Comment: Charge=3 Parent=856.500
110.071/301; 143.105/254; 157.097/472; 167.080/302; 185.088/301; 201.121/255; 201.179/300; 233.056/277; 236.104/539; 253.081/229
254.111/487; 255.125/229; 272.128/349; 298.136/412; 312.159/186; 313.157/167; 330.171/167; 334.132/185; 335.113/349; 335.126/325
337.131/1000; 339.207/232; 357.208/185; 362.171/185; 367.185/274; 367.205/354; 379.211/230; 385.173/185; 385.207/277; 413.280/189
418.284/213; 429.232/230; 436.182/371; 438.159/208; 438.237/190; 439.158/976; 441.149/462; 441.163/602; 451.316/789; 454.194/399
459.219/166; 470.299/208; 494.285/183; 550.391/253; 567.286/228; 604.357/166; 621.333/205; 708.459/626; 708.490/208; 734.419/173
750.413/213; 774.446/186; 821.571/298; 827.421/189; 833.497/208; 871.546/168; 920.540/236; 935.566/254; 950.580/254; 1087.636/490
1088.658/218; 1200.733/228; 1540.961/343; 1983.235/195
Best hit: (+42.01)-SAPSSLIESLVLQLHEISAVK(+304.21)
P(correct): 0.99
Modifications: acetylation on the N-terminus and an iTRAQ 8-plex tag on K21
Chemical formula: C108[13C]7H195N28[15N]O36
Calculated mass: 2566.4525 Da
Cleavages seen: 11 of 20
Protein match: Uridine 5'-monophosphate synthase (Ahy_A04g018402, A0A445DDJ7)
Position in protein: 2-22
Protein's organism: Arachis hypogaea
Neutral mass: 2566.478 Da
Residues the ladder does not order: S1-P3, S5-I7, S9-L10, V11-Q13, E16-I17, S18-A19
Assignments: y1 451.316, y2 550.391, y4 708.459, y6 950.580, y7 1087.636, y8 1200.733, y11 1540.961, y14++ 935.566, b3 298.136, b4 385.173, b8 827.421, b5-H2O 454.194, b6-H2O 567.286, int(PSS) 272.128, int(QLH) 379.211, int(PSSL) 385.207, int(SLVL) 413.280, imm(H) 110.071

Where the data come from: The sample was obtained from Arachis hypogaea. Conditions of this sample: run type: fraction series; material: shell; extract: high-pH reversed-phase peptide fraction; itraq channels: mixed treatment conditions. The proteins had been digested by trypsin. Instrument for these spectra: TripleTOF 5600.